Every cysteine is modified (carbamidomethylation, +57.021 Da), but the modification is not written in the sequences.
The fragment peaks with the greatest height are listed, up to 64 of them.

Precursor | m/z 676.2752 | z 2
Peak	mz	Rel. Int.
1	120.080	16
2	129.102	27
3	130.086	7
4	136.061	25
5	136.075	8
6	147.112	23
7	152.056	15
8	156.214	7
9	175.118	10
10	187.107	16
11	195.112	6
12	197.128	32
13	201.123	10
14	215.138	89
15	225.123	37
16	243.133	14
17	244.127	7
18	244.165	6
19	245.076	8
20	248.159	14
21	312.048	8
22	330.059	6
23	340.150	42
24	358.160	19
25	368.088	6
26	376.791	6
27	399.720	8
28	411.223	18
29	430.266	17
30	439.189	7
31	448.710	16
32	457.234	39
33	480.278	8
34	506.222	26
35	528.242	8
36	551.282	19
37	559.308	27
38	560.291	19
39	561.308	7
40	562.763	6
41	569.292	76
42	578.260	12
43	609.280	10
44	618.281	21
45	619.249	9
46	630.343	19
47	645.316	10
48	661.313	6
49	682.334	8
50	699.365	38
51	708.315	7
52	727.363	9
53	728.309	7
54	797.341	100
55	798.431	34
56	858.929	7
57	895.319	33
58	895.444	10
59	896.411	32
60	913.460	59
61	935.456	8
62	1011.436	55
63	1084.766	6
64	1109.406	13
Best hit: ELDVS[+79.9663]AES[+79.9663]LTK (fairly confident)
Formula: C50H88N12O27P2; Calculated monoisotopic mass: 1350.5357 Da; Precursor error: +0.1 ppm; Explained intensity: 52%; Cleavages seen: 6 of 10
Peak assignments:
y1-H2O	129.102
y1-NH3	130.086
y1	147.112
a2	215.138
b2-H2O	225.123
b2	243.133
y2	248.159
b3-H2O	340.150
b3	358.160
internal S[+79.9663]AE	368.088
y4-H3PO4	430.266
y8-H3PO4^2	448.710
b4	457.234
y9-H3PO4^2	506.222
y4	528.242
y5-H3PO4	559.308
y10-H3PO4^2	562.763
y6-H3PO4	630.343
y7-H3PO4	797.341
y7	895.319
y8-H3PO4	896.411
y9-H3PO4	1011.436
y9	1109.406

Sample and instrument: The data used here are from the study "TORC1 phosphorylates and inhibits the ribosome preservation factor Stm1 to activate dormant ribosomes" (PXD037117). The study's record names Saccharomyces cerevisiae and Homo sapiens. The sample: extract: phosphopeptides (Fe(III)-IMAC enrichment). Measured on Orbitrap Fusion Lumos.